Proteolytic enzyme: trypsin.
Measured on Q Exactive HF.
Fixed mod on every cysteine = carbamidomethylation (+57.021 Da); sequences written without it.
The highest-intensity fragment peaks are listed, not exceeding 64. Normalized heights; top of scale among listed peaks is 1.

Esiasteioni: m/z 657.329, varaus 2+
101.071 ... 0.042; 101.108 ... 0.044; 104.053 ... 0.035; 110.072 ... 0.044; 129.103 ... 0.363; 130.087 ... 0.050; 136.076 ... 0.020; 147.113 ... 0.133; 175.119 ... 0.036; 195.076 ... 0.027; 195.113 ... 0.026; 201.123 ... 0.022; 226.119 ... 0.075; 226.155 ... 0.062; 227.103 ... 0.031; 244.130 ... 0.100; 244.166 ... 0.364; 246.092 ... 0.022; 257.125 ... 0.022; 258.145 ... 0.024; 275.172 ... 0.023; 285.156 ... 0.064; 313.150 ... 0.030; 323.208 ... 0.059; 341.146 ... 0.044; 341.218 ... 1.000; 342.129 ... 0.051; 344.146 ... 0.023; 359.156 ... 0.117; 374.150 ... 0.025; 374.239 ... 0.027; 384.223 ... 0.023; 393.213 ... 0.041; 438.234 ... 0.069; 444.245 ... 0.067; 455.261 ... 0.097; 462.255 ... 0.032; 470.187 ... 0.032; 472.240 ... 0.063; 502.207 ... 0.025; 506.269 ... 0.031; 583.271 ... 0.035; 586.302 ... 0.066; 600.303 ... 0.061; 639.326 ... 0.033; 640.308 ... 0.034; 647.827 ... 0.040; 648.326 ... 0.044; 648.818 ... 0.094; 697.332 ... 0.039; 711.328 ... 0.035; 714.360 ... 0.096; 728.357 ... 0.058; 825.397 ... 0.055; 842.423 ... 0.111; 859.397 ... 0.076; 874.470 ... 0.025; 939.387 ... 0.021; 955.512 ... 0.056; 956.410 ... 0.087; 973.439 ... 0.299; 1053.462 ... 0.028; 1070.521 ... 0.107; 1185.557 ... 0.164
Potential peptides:
1. KDDIQQMNPPK, probability 85%
2. KDDLQQMNPPK, probability 10%
Modified residues: none | Chemical formula: C55H92N16O19S | Cleavages seen: 10 of 10 | Precursor neutral mass: 1312.643 Da | Order taken from the database: none
Peaks accounted for, assuming the first: y_3 = 341.218 | y_2 = 244.166 | y_1-H2O = 129.103 | b_8 = 973.439 | y_10 = 1185.557 | y_1 = 147.113 | b_3 = 359.156 | y_7 = 842.423 | y_9 = 1070.521 | b_2 = 244.130 | y_4 = 455.261 | y_6 = 714.360 | precursor-NH3^2 = 648.818 | b_8-NH3 = 956.410 | b_7 = 859.397 | b_2-H2O = 226.119 | y_4-NH3 = 438.234 | a_4 = 444.245 | y_5 = 586.302 | b_4 = 472.240 | y_2-H2O = 226.155 | b_5 = 600.303 | y_3-H2O = 323.208 | b_6 = 728.357 | y_8 = 955.512 | y_7-NH3 = 825.397 | b_3-NH3 = 342.129 | y_1-NH3 = 130.087 | precursor-H2O^2 = 648.326 | a_1 = 101.108 | b_3-H2O = 341.146 | Q immonium = 101.071 | y_6-NH3 = 697.332 | M immonium = 104.053 | b_5-NH3 = 583.271 | b_6-NH3 = 711.328 | b_2-NH3 = 227.103 | b_9-NH3 = 1053.462 | int. PP = 195.113 | int. QMN = 374.150 | int. QQMN = 502.207 | int. DDI = 344.146 | int. QQ = 257.125 | int. MN = 246.092